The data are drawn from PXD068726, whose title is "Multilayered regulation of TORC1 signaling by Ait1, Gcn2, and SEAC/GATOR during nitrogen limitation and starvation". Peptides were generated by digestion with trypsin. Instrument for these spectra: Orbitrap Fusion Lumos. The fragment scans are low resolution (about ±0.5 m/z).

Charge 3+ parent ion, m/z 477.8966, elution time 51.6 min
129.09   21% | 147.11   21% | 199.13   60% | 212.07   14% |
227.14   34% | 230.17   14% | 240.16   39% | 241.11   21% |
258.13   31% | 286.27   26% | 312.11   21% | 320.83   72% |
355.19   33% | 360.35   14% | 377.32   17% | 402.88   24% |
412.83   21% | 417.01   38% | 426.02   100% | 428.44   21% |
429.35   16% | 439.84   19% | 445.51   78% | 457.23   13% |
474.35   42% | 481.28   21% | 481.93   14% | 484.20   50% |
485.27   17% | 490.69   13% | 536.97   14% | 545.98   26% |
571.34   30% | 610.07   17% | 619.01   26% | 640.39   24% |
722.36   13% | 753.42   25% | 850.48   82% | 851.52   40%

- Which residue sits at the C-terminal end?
  That is lysine (K).

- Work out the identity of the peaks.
  426.02 (y8-H3PO4²⁺ or y7²⁺), 445.51 (precursor-H3PO4³⁺), 320.83 (y6-H3PO4²⁺), 199.13 (a2), 484.20 (b4), 474.35 (y4), 227.14 (b2), 355.19 (b3), 571.34 (y5), 619.01 (y11-H3PO4²⁺), 286.27 (y5²⁺ or y2-NH3), 753.42 (y7-H3PO4), 402.88 (y10³⁺), 640.39 (y6-H3PO4), 129.09 (y1-H2O), 147.11 (y1), 485.27 (b4+i), 377.32 (y7-H3PO4²⁺), 536.97 (b9²⁺), 360.35 (y3), 457.23 (y4-NH3)

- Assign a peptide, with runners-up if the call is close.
  PEQEPLS[+79.9663]PNGRK
Confidence: 99%

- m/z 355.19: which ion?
  What appears at m/z 355.19 is b3, namely the first 3 residues (PEQ), charge 1+.

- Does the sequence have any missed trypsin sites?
  Cleavage did not occur after R11; the total is 1.

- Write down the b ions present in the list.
  b2, b3, b4 and b9.